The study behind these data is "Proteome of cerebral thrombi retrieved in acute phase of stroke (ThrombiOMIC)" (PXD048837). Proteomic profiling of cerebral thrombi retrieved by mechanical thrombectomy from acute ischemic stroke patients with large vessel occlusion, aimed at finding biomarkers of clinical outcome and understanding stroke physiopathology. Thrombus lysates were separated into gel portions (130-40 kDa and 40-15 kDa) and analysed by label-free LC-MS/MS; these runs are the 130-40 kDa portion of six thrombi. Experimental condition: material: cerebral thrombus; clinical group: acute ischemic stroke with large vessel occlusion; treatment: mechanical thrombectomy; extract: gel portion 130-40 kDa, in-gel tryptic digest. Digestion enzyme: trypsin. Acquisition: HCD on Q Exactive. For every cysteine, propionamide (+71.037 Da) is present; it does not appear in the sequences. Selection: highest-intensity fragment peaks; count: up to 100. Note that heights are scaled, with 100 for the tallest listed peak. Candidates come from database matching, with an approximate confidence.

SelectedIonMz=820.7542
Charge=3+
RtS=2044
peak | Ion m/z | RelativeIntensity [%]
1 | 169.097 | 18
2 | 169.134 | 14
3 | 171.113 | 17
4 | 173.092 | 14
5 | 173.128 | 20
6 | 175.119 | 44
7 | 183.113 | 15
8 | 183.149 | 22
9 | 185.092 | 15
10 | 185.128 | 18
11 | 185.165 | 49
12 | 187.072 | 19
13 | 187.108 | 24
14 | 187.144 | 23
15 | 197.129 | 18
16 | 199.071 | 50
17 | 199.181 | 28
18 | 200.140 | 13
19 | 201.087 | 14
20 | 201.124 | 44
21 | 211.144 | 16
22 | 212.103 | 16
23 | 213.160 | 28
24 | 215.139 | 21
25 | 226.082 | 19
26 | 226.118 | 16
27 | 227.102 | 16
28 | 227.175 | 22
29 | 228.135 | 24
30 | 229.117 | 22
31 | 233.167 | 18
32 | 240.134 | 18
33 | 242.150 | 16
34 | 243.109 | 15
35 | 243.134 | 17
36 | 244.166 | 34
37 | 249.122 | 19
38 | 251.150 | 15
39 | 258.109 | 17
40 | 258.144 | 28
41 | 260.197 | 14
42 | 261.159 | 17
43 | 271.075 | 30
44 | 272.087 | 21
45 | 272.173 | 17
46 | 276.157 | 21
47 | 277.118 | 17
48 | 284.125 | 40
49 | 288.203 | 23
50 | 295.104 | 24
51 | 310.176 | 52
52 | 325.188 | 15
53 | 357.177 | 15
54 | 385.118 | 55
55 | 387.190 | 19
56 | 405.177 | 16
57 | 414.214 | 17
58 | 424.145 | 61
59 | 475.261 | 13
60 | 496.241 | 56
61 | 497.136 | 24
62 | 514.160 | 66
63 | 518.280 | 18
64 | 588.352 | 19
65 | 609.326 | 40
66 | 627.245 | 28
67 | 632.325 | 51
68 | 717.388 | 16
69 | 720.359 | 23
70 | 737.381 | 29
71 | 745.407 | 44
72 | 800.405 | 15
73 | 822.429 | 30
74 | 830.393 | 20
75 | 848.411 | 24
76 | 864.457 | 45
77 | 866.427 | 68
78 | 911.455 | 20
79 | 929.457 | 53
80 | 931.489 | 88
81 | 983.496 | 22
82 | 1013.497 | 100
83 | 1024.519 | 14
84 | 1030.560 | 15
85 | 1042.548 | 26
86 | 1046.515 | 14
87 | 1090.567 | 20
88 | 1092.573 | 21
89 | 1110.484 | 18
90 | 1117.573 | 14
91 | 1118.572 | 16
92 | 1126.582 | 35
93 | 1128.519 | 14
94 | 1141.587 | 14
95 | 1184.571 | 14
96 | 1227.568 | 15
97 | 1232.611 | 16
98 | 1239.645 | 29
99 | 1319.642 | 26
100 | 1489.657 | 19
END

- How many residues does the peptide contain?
  Length: 22 residues.

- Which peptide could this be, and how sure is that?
  IVTGEQTAELVSDSVWLNIEEK (almost certain, 99%)

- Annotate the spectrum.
  931.49 -> y7 | 866.43 -> y15 2+ | 929.46 -> b9 | 632.33 -> y5 | 185.17 -> a2 | 745.41 -> y6 | 213.16 -> b2 | 258.14 -> y2-H2O | 1042.55 -> b10 | 1319.64 -> y11 | 276.16 -> y2 | 911.46 -> b9-H2O | 387.19 -> y3-H2O | 518.28 -> y4 | 414.21 -> internal-WLN | 1118.57 -> y9 isotope | 1232.61 -> y10 | 800.41 -> b8 | 357.18 -> internal-NIE | 1030.56 -> y8 | 1141.59 -> b11 | 1117.57 -> y9 | 1024.52 -> b10-H2O

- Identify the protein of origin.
  Complement C5 (C5, P01031), residues 545 to 566.

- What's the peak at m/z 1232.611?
  The annotation at m/z 1232.611 is y10, which stands for the last 10 residues (DSVWLNIEEK), charge 1+.